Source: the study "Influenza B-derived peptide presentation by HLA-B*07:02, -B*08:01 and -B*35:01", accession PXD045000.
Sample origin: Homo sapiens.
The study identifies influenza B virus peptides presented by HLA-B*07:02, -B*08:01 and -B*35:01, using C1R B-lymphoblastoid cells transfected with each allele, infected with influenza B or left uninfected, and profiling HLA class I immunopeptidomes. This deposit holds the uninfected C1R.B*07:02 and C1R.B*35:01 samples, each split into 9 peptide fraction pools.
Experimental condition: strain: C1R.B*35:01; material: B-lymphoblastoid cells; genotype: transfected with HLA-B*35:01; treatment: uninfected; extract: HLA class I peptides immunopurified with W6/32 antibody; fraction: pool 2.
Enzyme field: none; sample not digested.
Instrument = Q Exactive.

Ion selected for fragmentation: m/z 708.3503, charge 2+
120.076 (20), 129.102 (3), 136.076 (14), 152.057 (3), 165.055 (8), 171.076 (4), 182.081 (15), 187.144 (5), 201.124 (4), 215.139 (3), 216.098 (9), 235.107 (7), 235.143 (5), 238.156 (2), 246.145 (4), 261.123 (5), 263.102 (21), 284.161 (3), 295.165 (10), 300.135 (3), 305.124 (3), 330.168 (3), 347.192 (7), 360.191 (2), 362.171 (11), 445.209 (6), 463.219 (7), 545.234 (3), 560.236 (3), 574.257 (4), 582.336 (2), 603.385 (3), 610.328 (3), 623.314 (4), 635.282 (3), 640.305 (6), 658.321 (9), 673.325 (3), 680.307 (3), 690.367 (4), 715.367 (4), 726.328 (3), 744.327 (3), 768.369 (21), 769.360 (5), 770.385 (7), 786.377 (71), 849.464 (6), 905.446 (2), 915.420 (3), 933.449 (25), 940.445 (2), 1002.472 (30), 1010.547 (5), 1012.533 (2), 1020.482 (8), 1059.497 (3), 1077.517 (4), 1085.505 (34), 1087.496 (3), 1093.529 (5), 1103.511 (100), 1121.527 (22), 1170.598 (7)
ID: YPVGGPSQFSTIY
Chance of being right: 0.95
Competing matches: PYVGGPSQFSTIY (0.05)
Precursor error: +6.5 ppm
Explained intensity: 60%
Organism: Homo sapiens
Measured neutral mass: 1414.686 Da
Peak identities for the first candidate: 136.076 [imm Y] | 182.081 [y1] | 187.144 [int(TI-CO)] | 215.139 [int(TI)] | 216.098 [int(SQ)] | 235.107 [int(FS)] | 261.123 [b2] | 295.165 [y2] | 360.191 [b3] | 640.305 [b7-H2O] | 658.321 [b7] | 768.369 [b8-H2O] | 786.377 [b8] | 905.446 [a9] | 933.449 [b9] | 1002.472 [b10-H2O] | 1020.482 [b10] | 1093.529 [a11] | 1103.511 [b11-H2O] | 1121.527 [b11]